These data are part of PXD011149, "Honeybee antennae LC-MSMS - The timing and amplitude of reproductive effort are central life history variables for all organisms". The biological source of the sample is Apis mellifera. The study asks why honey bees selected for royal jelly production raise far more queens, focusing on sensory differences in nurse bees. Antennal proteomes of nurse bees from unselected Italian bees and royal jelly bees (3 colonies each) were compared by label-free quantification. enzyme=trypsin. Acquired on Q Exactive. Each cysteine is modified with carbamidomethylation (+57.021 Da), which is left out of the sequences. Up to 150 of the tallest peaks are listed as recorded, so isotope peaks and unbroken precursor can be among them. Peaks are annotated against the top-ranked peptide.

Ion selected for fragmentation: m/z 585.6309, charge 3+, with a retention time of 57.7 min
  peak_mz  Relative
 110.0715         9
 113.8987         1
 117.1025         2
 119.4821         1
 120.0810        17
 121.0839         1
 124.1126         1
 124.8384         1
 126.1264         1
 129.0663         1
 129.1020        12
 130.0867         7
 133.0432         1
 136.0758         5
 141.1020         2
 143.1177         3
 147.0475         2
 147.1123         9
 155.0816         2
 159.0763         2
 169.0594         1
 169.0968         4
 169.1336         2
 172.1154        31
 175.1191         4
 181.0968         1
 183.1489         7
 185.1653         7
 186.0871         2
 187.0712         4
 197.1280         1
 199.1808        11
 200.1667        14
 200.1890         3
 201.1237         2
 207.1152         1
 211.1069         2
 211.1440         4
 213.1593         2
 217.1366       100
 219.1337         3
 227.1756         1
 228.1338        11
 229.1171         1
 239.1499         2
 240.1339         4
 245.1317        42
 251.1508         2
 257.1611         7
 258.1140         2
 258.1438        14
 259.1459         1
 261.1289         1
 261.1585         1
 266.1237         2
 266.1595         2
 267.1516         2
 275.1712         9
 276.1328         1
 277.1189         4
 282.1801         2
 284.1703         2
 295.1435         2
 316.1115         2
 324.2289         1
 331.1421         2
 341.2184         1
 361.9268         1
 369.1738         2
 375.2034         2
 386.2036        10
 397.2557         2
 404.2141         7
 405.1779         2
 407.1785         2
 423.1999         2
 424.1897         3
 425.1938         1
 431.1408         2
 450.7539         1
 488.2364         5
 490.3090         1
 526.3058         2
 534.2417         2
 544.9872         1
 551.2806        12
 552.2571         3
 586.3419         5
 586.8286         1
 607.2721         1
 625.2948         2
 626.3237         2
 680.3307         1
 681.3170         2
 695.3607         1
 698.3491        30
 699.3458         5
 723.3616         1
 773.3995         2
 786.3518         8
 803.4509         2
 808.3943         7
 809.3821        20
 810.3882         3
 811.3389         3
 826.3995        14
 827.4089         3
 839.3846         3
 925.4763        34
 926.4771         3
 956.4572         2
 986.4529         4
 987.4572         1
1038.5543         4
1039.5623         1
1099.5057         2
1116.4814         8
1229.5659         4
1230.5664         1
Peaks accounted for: y1 147.1123, y2 284.1703, y3 397.2557, y6 626.3237, y7 786.3518, y9 956.4572, y10 1116.4814, y11 1229.5659, b2 245.1317, b5 526.3058, y1-18 129.1020, y1-17 130.0867, y2-18 266.1595, a2 217.1366, int. IAP 282.1801, int. PIL 324.2289, int. LCG 331.1421, int. GDIH 423.1999, immonium H 110.0715, immonium C(cam) 133.0432, y11 13C 1230.5664
Candidate sequences: {"MIAPILCGICGGDIHK": "near certain"}
Modifications: only the fixed ones | Elemental formula: C75H127N21O21S3 | Calculated mass: 1753.8678 Da | Mass error: +1.8 ppm | Explained intensity: 34% | Bonds covered: 9 of 15 | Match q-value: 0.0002 | Order not shown by the fragments: M1-I2, A3-I5, G8-I9, G11-D13